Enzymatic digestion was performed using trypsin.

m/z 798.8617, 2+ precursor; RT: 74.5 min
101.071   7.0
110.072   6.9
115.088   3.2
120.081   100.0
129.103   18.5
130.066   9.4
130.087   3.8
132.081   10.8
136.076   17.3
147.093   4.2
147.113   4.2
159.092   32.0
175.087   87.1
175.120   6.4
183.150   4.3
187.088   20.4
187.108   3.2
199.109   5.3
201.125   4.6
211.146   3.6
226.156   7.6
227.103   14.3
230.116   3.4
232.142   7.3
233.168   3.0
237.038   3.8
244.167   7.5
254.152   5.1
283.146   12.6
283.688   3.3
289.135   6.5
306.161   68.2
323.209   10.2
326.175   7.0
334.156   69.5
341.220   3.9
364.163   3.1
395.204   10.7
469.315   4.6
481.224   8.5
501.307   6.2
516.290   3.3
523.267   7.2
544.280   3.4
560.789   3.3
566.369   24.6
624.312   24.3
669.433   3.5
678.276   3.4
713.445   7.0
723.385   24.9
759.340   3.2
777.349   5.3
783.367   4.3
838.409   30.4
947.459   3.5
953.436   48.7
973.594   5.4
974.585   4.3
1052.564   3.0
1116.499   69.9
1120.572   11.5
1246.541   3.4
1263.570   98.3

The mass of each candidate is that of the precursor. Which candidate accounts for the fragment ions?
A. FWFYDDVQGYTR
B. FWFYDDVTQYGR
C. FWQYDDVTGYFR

Option B. Totals of matched b and y ions: 9 for A, 12 for B and 3 for C.

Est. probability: 0.99
Identified fragments:
ion	m/z
immonium Q	101.071
immonium F	120.081
immonium Y	136.076
immonium W	159.092
y1	175.120
internal VT	201.125
internal TQ	230.116
y2	232.142
a2	306.161
b2	334.156
y3	395.204
b3	481.224
y4	523.267
y5	624.312
y6	723.385
y7	838.409
y8	953.436
y9	1116.499
y10-NH3	1246.541
y10	1263.570